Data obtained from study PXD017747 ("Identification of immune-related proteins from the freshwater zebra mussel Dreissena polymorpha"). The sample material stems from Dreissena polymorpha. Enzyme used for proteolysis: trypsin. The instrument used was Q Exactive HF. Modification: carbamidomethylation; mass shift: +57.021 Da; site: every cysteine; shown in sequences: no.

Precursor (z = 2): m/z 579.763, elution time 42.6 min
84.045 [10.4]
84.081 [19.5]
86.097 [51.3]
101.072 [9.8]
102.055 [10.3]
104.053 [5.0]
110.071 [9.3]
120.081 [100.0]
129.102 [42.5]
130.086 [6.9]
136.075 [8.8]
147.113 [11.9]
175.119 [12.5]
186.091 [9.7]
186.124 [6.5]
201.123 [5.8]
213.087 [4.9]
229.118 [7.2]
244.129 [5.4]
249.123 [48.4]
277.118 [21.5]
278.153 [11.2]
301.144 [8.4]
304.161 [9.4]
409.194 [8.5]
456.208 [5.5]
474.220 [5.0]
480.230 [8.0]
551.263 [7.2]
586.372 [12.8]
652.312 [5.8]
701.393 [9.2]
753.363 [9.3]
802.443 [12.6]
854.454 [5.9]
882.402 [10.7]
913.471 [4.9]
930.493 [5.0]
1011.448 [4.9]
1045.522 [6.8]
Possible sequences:
1. FEETTAAMMK - 99%
Calculated mass: 1157.5097 Da
Matched intensity: 62%
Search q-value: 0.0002
Species: Dreissena polymorpha
Observed mass: 1157.511 Da
Stretches of unproven order: none
Annotated peaks: 84.05 is immonium E-H2O, 84.08 is immonium K-NH3, 102.06 is immonium E, 104.05 is immonium M, 120.08 is immonium F, 129.10 is y1-H2O, 130.09 is y1-NH3, 147.11 is y1, 244.13 is int(TAA), 249.12 is a2, 277.12 is b2, 278.15 is y2, 409.19 is y3, 480.23 is y4, 551.26 is y5, 652.31 is y6, 753.36 is y7, 882.40 is y8, 1011.45 is y9